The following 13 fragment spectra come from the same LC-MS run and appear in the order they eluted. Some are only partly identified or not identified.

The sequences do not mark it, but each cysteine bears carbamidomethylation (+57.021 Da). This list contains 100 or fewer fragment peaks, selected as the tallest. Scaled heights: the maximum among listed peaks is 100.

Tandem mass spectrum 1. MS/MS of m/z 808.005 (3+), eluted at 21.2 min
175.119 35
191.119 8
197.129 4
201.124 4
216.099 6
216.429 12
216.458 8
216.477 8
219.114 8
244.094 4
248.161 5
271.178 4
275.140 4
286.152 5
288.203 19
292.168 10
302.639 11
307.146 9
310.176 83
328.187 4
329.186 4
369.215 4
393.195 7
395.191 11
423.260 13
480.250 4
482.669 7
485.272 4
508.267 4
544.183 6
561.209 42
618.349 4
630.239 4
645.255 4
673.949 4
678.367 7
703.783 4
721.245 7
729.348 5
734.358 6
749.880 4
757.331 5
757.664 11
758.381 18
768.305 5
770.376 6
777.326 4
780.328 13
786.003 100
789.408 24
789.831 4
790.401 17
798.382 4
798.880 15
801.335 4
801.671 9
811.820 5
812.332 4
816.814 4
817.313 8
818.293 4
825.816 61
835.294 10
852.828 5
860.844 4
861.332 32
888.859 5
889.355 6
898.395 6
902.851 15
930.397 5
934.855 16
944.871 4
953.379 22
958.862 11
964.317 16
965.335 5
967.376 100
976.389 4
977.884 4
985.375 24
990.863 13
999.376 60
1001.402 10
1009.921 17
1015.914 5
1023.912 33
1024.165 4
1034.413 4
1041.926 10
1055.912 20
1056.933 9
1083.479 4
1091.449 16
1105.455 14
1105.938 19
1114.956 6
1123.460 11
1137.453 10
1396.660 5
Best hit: RECDCNESQAREDAM[+15.9949]EIYK at M+2
How sure: near certain
Not ruled out: none in contention
Molecular formula: C94H150N30O39S3
Intensity explained: 45%
Backbone bonds with an ion: 13 of 18
From protein: Annexin (EmuJ_000243600, A0A087W1V1)
Position in protein: 156-174
Ions assigned:
- b2, 286.152
- y2-H2O, 292.168
- y2, 310.176
- y3, 423.260
- b7 2+, 482.669
- b4-NH3, 544.183
- b4, 561.209
- b11 2+, 703.783
- b5, 721.245
- b12 2+, 768.305
- y6, 770.376
- prec-CH4SO 3+, 786.003
- prec-H2O 3+, 801.335
- prec-NH3 3+, 801.671
- b13-H2O 2+, 816.814
- b13-NH3 2+, 817.313
- b13 2+, 825.816
- b6, 835.294
- b14-NH3 2+, 852.828
- b14 2+, 861.332
- y15-CH4SO 2+, 898.395
- y15 2+, 930.397
- b15 2+, 934.855
- b7, 964.317
- b16-NH3 2+, 990.863
- b16 2+, 999.376
- b17 2+, 1055.912
- y18-H2O 2+, 1123.460
- b18 2+, 1137.453

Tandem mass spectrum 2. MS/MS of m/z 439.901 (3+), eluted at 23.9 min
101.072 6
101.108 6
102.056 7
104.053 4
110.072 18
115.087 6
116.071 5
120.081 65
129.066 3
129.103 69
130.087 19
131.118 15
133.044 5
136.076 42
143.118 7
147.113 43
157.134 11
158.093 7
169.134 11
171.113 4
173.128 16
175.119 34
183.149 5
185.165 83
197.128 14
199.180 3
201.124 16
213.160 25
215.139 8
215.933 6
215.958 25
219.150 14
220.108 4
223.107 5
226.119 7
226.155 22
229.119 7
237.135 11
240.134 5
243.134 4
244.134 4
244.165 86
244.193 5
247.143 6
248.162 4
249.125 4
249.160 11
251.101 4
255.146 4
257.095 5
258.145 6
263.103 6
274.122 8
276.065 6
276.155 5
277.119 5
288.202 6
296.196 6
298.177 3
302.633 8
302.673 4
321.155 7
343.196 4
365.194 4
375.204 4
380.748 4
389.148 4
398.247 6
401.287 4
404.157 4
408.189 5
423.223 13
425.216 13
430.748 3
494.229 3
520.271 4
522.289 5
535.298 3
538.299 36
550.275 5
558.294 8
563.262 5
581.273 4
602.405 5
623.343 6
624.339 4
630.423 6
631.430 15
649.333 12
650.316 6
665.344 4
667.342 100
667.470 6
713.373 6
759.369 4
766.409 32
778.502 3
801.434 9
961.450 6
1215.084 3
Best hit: VHQESLTVFEK at M+1
How sure: near certain
Not ruled out: none in contention
Molecular formula: C59H93N15O19
Intensity explained: 24%
Backbone bonds with an ion: 9 of 10
From protein: Endophilin B1 (EmuJ_000550800, A0A068Y7A4)
Position in protein: 206-216
Ions assigned:
- imm. Q, 101.072
- imm. K, 101.108
- imm. E, 102.056
- imm. H, 110.072
- imm. F, 120.081
- y1-H2O, 129.103
- y1-NH3, 130.087
- y1, 147.113
- b2, 237.135
- y2-H2O, 258.145
- y2, 276.155
- b3, 365.194
- y3, 423.223
- b4, 494.229
- y4, 522.289
- b5-H2O, 563.262
- b5, 581.273
- y5, 623.343

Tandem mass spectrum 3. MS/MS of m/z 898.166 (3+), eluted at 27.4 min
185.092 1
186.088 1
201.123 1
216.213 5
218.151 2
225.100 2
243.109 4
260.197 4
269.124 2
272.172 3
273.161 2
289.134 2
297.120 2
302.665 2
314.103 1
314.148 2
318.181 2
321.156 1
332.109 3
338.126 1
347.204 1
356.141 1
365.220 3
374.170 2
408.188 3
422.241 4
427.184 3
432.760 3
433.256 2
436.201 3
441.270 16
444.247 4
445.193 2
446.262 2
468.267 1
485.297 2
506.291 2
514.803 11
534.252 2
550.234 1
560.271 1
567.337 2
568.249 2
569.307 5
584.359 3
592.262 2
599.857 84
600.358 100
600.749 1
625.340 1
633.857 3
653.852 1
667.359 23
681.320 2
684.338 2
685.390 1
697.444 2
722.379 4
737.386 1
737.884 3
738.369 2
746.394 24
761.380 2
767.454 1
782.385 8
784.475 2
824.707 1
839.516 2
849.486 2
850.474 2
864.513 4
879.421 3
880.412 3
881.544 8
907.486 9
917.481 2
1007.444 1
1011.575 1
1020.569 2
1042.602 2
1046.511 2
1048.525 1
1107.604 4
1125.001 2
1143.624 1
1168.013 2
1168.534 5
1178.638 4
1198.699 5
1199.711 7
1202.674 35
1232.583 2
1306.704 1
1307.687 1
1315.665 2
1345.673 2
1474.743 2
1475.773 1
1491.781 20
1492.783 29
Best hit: no peptide assigned

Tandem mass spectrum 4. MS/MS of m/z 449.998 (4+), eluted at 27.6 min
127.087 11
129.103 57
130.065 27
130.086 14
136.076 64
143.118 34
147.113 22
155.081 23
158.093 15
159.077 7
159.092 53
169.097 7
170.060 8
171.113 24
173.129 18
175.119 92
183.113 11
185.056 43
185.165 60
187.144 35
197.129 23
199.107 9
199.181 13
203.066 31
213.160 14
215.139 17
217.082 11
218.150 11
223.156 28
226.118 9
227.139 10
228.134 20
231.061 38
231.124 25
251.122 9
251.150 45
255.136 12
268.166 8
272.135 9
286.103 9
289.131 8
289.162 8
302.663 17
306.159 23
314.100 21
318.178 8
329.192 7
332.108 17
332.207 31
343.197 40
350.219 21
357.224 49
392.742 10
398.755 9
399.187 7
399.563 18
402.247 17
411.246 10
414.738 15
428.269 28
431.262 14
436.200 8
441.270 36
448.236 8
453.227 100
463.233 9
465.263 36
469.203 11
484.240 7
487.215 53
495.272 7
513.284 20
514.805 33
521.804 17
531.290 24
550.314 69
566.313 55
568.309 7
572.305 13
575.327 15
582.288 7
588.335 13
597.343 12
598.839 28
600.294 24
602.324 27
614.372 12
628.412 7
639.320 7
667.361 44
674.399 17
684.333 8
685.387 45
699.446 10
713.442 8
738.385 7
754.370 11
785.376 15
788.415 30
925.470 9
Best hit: KGEGDIPGLTDVSVPRR at M+1
How sure: near certain
Not ruled out: none in contention
Molecular formula: C76H130N24O26
Intensity explained: 26%
Backbone bonds with an ion: 10 of 16
From protein: 40S ribosomal protein S6 (EmuJ_000877900, A0A068YG06)
Position in protein: 115-131
Ions assigned:
- y1-NH3, 158.093
- b2-NH3, 169.097
- y1, 175.119
- int. IPG, 268.166
- y6 2+, 357.224
- y11 3+, 399.563
- y3-NH3, 411.246
- y7 2+, 414.738
- y3, 428.269
- y8 2+, 465.263
- b5-H2O, 469.203
- int. PGLTD, 484.240
- b5, 487.215
- y9-NH3 2+, 513.284
- y9 2+, 521.804
- y10 2+, 550.314
- a6, 572.305
- b6-H2O, 582.288
- y5-NH3, 597.343
- y11 2+, 598.839
- b6, 600.294
- y5, 614.372
- y6, 713.442
- b8, 754.370

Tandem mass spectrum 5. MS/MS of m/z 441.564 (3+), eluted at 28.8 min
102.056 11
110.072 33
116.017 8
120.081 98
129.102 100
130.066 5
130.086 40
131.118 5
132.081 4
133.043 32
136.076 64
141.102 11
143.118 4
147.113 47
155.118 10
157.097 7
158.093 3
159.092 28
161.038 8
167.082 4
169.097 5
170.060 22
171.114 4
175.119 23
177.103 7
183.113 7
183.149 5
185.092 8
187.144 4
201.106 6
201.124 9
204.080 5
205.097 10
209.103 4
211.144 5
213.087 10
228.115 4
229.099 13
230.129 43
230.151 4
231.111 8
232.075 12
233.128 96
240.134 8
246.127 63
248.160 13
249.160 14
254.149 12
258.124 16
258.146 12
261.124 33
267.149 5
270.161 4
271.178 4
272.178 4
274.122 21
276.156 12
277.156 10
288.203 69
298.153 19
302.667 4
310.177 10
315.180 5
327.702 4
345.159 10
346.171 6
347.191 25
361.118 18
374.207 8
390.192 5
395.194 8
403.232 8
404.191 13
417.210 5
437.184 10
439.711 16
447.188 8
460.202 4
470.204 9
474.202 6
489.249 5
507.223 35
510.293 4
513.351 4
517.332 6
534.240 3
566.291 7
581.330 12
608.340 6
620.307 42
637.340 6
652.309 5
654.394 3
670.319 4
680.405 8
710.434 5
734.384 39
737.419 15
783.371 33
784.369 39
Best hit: CLWKPAYDIR at M+1
How sure: near certain
Not ruled out: none in contention
Molecular formula: C61H92N16O15S
Intensity explained: 26%
Backbone bonds with an ion: 8 of 9
From protein: Protein F37C4.5 (A0A068YA85)
Position in protein: 648-657
Ions assigned:
- a1, 133.043
- imm. Y, 136.076
- y1-NH3, 158.093
- imm. W, 159.092
- y1, 175.119
- a2, 246.127
- y2-NH3, 271.178
- b2, 274.122
- y2, 288.203
- y3, 403.232
- int. PAYD, 447.188
- b3, 460.202
- y4, 566.291
- y9 2+, 581.330
- y5-NH3, 620.307
- y6, 734.384

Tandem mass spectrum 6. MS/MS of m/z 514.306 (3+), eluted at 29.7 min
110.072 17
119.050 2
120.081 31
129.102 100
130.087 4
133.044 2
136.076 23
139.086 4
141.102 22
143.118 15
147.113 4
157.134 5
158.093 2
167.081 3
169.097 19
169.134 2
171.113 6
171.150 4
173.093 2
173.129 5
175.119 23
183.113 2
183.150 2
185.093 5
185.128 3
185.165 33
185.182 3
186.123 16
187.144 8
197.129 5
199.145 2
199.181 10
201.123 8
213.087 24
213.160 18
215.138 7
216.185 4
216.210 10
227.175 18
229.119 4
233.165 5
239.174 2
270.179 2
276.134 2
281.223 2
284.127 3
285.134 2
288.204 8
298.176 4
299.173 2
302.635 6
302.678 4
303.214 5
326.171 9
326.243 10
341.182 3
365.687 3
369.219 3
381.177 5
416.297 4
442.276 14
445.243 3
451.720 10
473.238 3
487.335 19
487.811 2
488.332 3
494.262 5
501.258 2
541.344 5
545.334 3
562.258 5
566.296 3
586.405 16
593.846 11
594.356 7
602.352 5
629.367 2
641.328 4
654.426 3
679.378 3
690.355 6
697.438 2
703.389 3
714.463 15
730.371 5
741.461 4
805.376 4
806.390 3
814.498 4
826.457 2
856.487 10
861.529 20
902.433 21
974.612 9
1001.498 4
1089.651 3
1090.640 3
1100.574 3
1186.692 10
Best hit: GKPAPDIFQVALKR at M+1
How sure: near certain
Not ruled out: none in contention
Molecular formula: C71H118N20O18
Intensity explained: 31%
Backbone bonds with an ion: 12 of 13
From protein: Haloacid dehalogenase hydrolase (EmuJ_001188500, A0A068XUC4)
Position in protein: 149-162
Ions assigned:
- imm. F, 120.081
- y1-NH3, 158.093
- b2-NH3, 169.097
- y1, 175.119
- b2, 186.123
- int. APD, 284.127
- int. QVA, 299.173
- y2, 303.214
- int. PDI, 326.171
- int. PAPD, 381.177
- y3, 416.297
- int. PDIF, 473.238
- y4, 487.335
- y8 2+, 487.811
- int. PAPDI, 494.262
- y9 2+, 545.334
- b6, 566.296
- y5, 586.405
- y10 2+, 593.846
- y11 2+, 629.367
- int. PAPDIF, 641.328
- b7, 679.378
- y6-NH3, 697.438
- y6, 714.463
- b8, 826.457
- y7, 861.529
- y8, 974.612
- y9, 1089.651
- y10, 1186.692

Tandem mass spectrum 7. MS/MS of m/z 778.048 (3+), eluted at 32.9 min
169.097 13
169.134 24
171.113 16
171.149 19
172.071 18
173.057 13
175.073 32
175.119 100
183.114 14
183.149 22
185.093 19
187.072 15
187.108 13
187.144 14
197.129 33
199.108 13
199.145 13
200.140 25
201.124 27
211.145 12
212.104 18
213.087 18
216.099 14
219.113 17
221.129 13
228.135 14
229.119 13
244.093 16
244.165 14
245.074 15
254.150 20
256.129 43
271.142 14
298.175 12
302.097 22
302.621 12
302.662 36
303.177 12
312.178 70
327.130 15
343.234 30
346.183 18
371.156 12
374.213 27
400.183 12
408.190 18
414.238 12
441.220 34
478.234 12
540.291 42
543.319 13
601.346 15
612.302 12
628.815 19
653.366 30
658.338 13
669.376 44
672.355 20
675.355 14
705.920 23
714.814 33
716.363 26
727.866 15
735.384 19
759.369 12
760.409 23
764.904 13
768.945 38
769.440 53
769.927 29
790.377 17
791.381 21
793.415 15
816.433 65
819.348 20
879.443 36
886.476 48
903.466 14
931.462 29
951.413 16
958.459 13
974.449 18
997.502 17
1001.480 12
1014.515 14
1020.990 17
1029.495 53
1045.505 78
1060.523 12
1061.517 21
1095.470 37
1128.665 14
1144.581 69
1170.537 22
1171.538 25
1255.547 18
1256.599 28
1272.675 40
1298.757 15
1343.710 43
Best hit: SSVGNEGDEIAKVNDYLVEHR at M+1
How sure: near certain
Not ruled out: none in contention
Molecular formula: C98H155N29O37
Intensity explained: 39%
Backbone bonds with an ion: 15 of 20
Ions assigned:
- b2, 175.073
- y1, 175.119
- b3-H2O, 256.129
- int. VGN, 271.142
- int. EGD, 302.097
- y2, 312.178
- int. VGNE, 400.183
- y3, 441.220
- y4, 540.291
- y5, 653.366
- y11 2+, 672.355
- y13 2+, 793.415
- y6, 816.433
- y15 2+, 879.443
- y7, 931.462
- b19-H2O 2+, 1001.480
- y18-NH3 2+, 1020.990
- y18 2+, 1029.495
- y8, 1045.505
- y9, 1144.581
- b12-NH3, 1170.537
- b12-NH3 13C, 1171.538
- y10, 1272.675
- y11, 1343.710

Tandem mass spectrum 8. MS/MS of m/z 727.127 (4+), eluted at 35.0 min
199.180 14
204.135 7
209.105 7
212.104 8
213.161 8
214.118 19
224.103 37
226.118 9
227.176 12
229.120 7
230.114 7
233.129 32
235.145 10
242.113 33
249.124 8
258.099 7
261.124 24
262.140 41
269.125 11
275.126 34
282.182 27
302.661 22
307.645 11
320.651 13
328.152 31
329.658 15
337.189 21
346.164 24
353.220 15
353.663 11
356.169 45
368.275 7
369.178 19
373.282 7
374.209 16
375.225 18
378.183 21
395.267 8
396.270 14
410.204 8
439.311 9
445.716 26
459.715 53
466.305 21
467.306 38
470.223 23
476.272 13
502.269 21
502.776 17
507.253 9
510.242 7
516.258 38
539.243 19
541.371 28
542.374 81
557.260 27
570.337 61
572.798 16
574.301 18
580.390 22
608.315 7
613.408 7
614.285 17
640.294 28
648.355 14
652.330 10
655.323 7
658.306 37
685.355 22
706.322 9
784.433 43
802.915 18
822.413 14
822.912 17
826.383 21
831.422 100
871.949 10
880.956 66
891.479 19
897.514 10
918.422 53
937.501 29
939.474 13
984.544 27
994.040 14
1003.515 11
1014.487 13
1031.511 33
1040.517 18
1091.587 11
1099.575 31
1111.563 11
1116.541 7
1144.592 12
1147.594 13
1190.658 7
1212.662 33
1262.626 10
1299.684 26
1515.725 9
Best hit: HHAPNTPYLLVGTQIDLRDDTATLDK at M+1
How sure: near certain
Not ruled out: none in contention
Molecular formula: C127H202N36O42
Intensity explained: 50%
Backbone bonds with an ion: 16 of 25
From protein: Ras gtpase (EmuJ_000809400, A0A068YE84)
Position in protein: 107-132
Ions assigned:
- int. LL-CO, 199.180
- int. HA, 209.105
- int. PN, 212.104
- int. LV, 213.161
- int. LL, 227.176
- int. ID, 229.120
- int. TQ, 230.114
- int. PY-CO, 233.129
- int. PY, 261.124
- y2, 262.140
- b2, 275.126
- b6-H2O 2+, 320.651
- b3-H2O, 328.152
- b6 2+, 329.658
- b3, 346.164
- b7-H2O 2+, 369.178
- int. PYL, 374.209
- y3, 375.225
- b7 2+, 378.183
- int. PNTP, 410.204
- b8 2+, 459.715
- y4, 476.272
- b9-H2O 2+, 507.253
- b9 2+, 516.258
- b5-H2O, 539.243
- b5, 557.260
- b10 2+, 572.798
- y10 2+, 574.301
- b6-H2O, 640.294
- y6, 648.355
- b6, 658.306
- y14 2+, 802.915
- y15-H2O 2+, 822.413
- y15-NH3 2+, 822.912
- y15 2+, 831.422
- y16-H2O 2+, 871.949
- y16 2+, 880.956
- b8, 918.422
- y17 2+, 937.501
- y18 2+, 994.040
- a9, 1003.515
- b9-NH3, 1014.487
- b9, 1031.511
- b10, 1144.592
- y10, 1147.594
- y11, 1262.626

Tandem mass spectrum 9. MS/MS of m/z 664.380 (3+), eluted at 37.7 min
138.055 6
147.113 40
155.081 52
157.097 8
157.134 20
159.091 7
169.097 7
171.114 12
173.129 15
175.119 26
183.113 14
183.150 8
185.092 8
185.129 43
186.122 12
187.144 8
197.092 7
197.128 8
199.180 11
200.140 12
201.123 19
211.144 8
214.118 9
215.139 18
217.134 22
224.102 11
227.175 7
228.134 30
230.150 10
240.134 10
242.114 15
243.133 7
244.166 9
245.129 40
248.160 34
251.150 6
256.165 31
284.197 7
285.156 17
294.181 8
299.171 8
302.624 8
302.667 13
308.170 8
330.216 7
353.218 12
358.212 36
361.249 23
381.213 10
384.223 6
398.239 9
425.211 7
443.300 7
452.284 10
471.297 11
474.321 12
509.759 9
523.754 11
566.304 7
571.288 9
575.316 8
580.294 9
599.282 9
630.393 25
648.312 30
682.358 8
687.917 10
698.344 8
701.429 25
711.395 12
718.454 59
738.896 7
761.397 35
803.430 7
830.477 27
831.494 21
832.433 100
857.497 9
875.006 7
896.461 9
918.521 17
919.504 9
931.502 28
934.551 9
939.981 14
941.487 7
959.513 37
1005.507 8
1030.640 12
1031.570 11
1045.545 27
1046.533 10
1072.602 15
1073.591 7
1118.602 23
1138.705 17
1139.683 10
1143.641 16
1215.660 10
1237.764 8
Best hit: GPSSSSLHVGHLIPFILTK at M+1
How sure: near certain
Not ruled out: none in contention
Molecular formula: C92H148N24O25
Intensity explained: 28%
Backbone bonds with an ion: 12 of 18
From protein: Tryptophan--tRNA ligase, cytoplasmic (EmuJ_000394100, A0A068XWZ2)
Position in protein: 87-105
Ions assigned:
- y1, 147.113
- b2, 155.081
- a3, 214.118
- b3-H2O, 224.102
- y2-H2O, 230.150
- b3, 242.114
- y2, 248.160
- int. GHL, 308.170
- int. IPF, 358.212
- y3, 361.249
- int. LIPF, 471.297
- b11 2+, 523.754
- b12-H2O 2+, 571.288
- b12 2+, 580.294
- y12 2+, 687.917
- y6-NH3, 701.429
- y6, 718.454
- y15 2+, 831.494
- y16 2+, 875.006
- y17 2+, 918.521
- y10, 1138.705
- y11, 1237.764

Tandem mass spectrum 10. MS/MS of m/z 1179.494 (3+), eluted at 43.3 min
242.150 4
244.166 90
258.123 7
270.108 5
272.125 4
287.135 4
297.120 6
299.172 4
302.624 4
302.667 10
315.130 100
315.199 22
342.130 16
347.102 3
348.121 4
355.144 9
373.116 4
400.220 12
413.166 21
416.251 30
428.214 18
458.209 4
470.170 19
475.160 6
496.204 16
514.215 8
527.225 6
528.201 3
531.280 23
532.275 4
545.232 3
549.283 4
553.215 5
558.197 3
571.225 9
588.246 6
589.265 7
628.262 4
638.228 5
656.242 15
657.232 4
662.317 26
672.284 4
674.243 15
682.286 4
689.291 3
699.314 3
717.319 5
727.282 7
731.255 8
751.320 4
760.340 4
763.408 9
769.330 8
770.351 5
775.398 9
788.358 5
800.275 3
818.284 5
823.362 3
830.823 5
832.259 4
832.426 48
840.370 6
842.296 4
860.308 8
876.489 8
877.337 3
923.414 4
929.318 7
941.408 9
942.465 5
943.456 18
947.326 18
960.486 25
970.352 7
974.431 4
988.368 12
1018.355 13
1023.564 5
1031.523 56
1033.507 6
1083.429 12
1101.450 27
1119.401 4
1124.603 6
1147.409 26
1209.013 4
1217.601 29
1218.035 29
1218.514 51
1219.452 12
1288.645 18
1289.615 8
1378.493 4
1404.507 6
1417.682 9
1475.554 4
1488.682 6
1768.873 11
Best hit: GEQIPDEATCPPCDTCSEAEAWAQGLMDTAPK at M+1
How sure: near certain
Not ruled out: none in contention
Molecular formula: C145H223N39O56S4
Intensity explained: 64%
Backbone bonds with an ion: 18 of 31
From protein: Expressed conserved protein (EmuJ_000124000, A0A087VZ83)
Position in protein: 146-177
Ions assigned:
- int. QI, 242.150
- y2, 244.166
- int. AW, 258.123
- int. AEA, 272.125
- a3, 287.135
- b3-H2O, 297.120
- int. QGL, 299.172
- b3, 315.130
- y3, 315.199
- int. PDE, 342.130
- int. MDT, 348.121
- int. CPP, 355.144
- int. PCD, 373.116
- a4, 400.220
- int. PDEA, 413.166
- y4, 416.251
- b4, 428.214
- int. PPCD, 470.170
- int. PDEAT, 514.215
- y5, 531.280
- y6, 662.317
- int. PDEATC, 674.243
- b7-H2O, 751.320
- b7, 769.330
- y7, 775.398
- b8-NH3, 823.362
- y8, 832.426
- b8, 840.370
- b9-H2O, 923.414
- b9, 941.408
- y9-H2O, 942.465
- y9-NH3, 943.456
- y9, 960.486
- y18-H2O 2+, 974.431
- y10, 1031.523
- b10-H2O, 1083.429
- b10, 1101.450
- y22-H2O 2+, 1209.013
- y11, 1217.601
- y22 2+, 1218.035
- y12, 1288.645
- y13, 1417.682

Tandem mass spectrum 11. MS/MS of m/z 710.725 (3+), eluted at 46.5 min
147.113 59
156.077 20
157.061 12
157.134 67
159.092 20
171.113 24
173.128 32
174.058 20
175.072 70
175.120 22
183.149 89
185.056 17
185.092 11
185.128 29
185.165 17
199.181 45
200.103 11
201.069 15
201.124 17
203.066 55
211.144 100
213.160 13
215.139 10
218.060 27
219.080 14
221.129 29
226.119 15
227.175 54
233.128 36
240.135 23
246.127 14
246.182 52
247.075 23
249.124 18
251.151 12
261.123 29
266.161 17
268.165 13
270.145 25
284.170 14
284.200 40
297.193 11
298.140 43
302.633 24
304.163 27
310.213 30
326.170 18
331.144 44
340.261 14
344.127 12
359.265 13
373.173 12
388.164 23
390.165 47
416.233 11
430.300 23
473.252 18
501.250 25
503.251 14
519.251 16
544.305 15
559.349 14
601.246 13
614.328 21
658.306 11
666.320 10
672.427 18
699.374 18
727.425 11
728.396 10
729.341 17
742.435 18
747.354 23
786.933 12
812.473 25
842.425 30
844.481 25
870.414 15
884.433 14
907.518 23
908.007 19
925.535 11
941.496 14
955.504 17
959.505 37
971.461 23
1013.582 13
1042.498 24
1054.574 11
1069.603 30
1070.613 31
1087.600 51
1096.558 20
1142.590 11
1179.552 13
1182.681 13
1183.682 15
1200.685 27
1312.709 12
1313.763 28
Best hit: DSLGCLGILIKDGDIEAIVK at M+1
How sure: near certain
Not ruled out: none in contention
Molecular formula: C93H161N23O31S
Intensity explained: 32%
Backbone bonds with an ion: 15 of 19
From protein: Syndecan binding protein syntenin (EmuJ_000453900, A0A068Y2H8)
Position in protein: 195-214
Ions assigned:
- y1, 147.113
- a2, 175.072
- b2-H2O, 185.056
- b2, 203.066
- y2, 246.182
- b3-H2O, 298.140
- int. LGC, 331.144
- int. ILI, 340.261
- y3, 359.265
- b4, 373.173
- int. GCLG, 388.164
- y4, 430.300
- y10 2+, 544.305
- y5, 559.349
- y6, 672.427
- y14 2+, 742.435
- y8, 844.481
- y17 2+, 907.518
- y9-H2O, 941.496
- y9, 959.505
- y10-H2O, 1069.603
- y10-H2O 13C, 1070.613
- y10, 1087.600
- y11-H2O, 1182.681
- y11-H2O 13C, 1183.682
- y11, 1200.685
- y12, 1313.763

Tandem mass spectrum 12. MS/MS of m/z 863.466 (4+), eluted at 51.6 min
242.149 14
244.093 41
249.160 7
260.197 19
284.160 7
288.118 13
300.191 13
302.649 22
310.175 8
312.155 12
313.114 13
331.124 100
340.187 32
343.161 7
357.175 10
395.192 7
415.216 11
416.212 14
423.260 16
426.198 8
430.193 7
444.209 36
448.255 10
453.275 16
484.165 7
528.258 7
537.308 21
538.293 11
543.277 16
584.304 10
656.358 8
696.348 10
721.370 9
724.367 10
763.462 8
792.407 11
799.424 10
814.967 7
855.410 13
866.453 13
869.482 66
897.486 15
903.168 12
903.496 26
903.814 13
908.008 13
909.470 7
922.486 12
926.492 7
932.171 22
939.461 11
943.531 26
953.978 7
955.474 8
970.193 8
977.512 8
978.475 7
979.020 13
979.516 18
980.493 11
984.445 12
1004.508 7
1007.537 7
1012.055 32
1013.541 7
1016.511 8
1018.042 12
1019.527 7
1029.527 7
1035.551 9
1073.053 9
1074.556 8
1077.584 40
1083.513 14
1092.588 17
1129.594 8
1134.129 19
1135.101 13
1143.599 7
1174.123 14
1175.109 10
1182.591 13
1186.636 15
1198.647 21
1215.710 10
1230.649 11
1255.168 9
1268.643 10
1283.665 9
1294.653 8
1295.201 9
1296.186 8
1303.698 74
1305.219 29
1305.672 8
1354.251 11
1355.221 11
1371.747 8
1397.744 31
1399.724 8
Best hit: LVSDQISTPLEIMHAWQERPLEILINYIK at M+1
How sure: near certain
Not ruled out: none in contention
Molecular formula: C158H253N39O45S
Intensity explained: 50%
Backbone bonds with an ion: 18 of 28
From protein: Uridine phosphorylase 1 (EmuJ_000734400, A0A068Y5H2)
Position in protein: 315-343
Ions assigned:
- y2, 260.197
- b3, 300.191
- int. SDQ-H2O, 313.114
- int. SDQ, 331.124
- int. PLE, 340.187
- int. DQI, 357.175
- b4, 415.216
- y3, 423.260
- int. VSDQ, 430.193
- int. SDQI, 444.209
- y4, 537.308
- b5, 543.277
- b6, 656.358
- int. PLEIMH, 721.370
- y6, 763.462
- y19 3+, 799.424
- y13 2+, 814.967
- y21 3+, 869.482
- y22 3+, 903.168
- y22 3+ 13C, 903.496
- y14 2+, 908.008
- y23 3+, 932.171
- y15 2+, 943.531
- y16 2+, 1012.055
- y17 2+, 1077.584
- y18 2+, 1134.129
- y19 2+, 1198.647
- y20 2+, 1255.168
- y21-NH3 2+, 1295.201
- y21 2+, 1303.698
- y22 2+, 1354.251
- y23 2+, 1397.744

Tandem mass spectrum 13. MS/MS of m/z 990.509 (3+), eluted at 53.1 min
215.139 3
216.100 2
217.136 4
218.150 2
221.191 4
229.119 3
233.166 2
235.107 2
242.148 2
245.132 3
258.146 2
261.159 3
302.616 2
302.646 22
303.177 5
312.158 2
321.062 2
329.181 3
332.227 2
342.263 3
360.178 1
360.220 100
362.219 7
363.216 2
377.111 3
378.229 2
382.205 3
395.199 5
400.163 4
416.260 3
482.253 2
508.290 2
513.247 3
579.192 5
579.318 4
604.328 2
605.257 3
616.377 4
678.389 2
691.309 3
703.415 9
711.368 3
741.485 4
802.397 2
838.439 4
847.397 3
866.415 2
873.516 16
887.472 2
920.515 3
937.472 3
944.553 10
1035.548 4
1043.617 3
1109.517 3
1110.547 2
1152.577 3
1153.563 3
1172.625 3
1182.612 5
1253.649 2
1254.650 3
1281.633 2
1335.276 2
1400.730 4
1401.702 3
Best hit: GSEPFSIEELSLFISCEVAGLSSLIQR at M+1
How sure: very likely
Not ruled out: none in contention
Molecular formula: C131H210N32O44S
Intensity explained: 18%
Backbone bonds with an ion: 8 of 26
From protein: Expressed protein (EmuJ_000745900, A0A068Y5Y0)
Position in protein: 578-604
Ions assigned:
- y2, 303.177
- y3, 416.260
- b6, 605.257
- y5, 616.377
- y6, 703.415
- y8, 873.516
- y9, 944.553
- y10, 1043.617
- y21 2+, 1182.612
- y13-H2O, 1401.702

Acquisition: The material is from Echinococcus multilocularis. Sample conditions: material: metacestode vesicle tissue; method: nanoLC C18, Q Exactive, data-dependent label-free. The protease here was trypsin. Note that fragmentation was by HCD.